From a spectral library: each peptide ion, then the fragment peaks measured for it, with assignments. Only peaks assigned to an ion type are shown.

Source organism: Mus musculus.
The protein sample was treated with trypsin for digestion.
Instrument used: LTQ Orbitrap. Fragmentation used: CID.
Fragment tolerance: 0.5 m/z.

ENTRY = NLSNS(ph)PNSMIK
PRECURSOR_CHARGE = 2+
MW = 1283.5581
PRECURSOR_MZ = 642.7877
# mz,rel. int. [%],assignment
200.17,12,a2
228.03,19,b2
296.99,3,b3-H2O
529.48,18,y9++
585.94,15,y10++
594.04,47,precursor-H3PO4++
633.95,56,precursor-H2O++
689.25,21,y6
807.29,2,b7
856.37,6,y7
872.26,5,y8-H3PO4
927.35,6,b9-H3PO4
928.50,3,b9-H3PO4 13C
970.36,22,y8
971.32,4,y8 13C
1008.24,5,b9-NH3
1040.43,8,b10-H3PO4
1057.33,100,y9
1058.48,31,y9 13C
Estimated probability: 99%

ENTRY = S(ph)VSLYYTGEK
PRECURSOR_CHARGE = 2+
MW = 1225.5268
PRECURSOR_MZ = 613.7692
# mz,rel. int. [%],assignment
449.12,5,b4-H2O
532.17,4,b5-H3PO4
564.85,100,precursor-H3PO4++
597.28,7,y5
598.18,2,y5 13C
760.33,12,y6
761.34,1,y6 13C
873.31,2,y7
960.37,10,y8
Estimated probability: 99%